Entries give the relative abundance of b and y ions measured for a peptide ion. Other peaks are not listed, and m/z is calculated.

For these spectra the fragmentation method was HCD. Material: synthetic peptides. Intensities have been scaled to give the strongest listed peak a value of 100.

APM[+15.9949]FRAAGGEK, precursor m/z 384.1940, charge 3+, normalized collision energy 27
147.113 31 y1
169.097 9 b2
333.177 6 y3
344.690 3 y7++
345.673 3 b6++
390.198 9 y4
418.225 44 y8++
461.235 3 y5
491.742 84 y9++
532.273 9 y6
540.269 100 y10++

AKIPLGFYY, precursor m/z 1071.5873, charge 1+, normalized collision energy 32
200.139 14 b2
313.223 12 b3
345.145 19 y2
410.276 6 b4
492.213 2 y3
523.360 8 b5
549.234 3 y4
580.382 6 b6
662.318 3 y5
727.450 13 b7
759.371 100 y6
872.455 13 y7
890.513 9 b8

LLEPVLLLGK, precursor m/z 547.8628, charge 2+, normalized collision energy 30
147.113 2 y1
204.134 9 y2
227.175 70 b2
317.218 14 y3
321.731 1 y6++
356.218 13 b3
370.257 18 y7++
430.302 13 y4
543.386 12 y5
552.339 4 b5
642.455 6 y6
665.423 5 b6
739.508 100 y7
778.507 1 b7
868.550 62 y8
981.634 11 y9

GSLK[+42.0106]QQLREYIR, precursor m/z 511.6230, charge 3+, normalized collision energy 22
145.061 6 b2
258.145 2 b3
368.709 8 y5++
425.251 8 y6++
428.250 9 b4
451.266 1 y3
477.280 2 b8++
489.280 15 y7++
541.801 1 b9++
553.309 77 y8++
556.309 1 b5
580.309 2 y4
638.362 100 y9++
694.904 52 y10++
797.452 2 b7

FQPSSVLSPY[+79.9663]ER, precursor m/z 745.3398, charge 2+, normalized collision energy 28
175.119 2 y1
276.134 40 b2
607.776 86 y10++
644.244 26 y4
646.320 3 b6
731.276 44 y5
759.404 2 b7
844.360 29 y6
943.428 9 y7
1030.460 15 y8
1117.493 9 y9
1214.545 100 y10

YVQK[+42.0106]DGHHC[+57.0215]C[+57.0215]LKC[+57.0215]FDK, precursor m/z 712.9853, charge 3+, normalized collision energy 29
147.113 16 y1
262.140 6 y2
263.139 31 b2
391.198 6 b3
409.208 13 y3
569.239 19 y4
634.273 19 y9++
697.334 4 y5
731.313 37 y11++
788.826 38 y12++
864.874 20 b13++
873.879 73 y13++
937.908 100 y14++
938.408 37 b14++
970.448 5 y7
987.443 29 y15++
995.922 11 b15++
1130.479 6 y8
1267.538 11 y9

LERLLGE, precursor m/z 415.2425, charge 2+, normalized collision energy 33
148.060 57 y1
205.082 64 y2
243.134 12 b2
318.166 4 y3
399.235 62 b3
512.319 52 b4
587.351 55 y5
625.403 50 b5
682.425 37 b6
716.394 100 y6

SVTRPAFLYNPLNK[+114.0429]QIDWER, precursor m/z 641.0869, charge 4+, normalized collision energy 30
175.119 10 y1
187.108 8 b2
304.162 6 y2
380.211 8 b7++
436.753 16 b8++
439.230 2 y9+++
444.257 5 b4
471.581 2 y10+++
490.241 24 y3
518.285 6 b9++
544.778 6 y7++
575.306 4 b10++
601.799 10 y8++
605.268 38 y4
612.346 11 b6
658.341 6 y9++
706.868 100 y10++
718.352 25 y5
753.395 2 b18+++
759.415 47 b7
763.889 16 y11++
792.413 9 y18+++
845.421 4 y12++
846.410 22 y6
872.499 55 b8
922.494 2 b15++
1035.562 13 b9
1036.550 8 b17++
1088.548 7 y7
1149.605 7 b10
1202.591 11 y8
1315.675 2 y9
1412.728 3 y10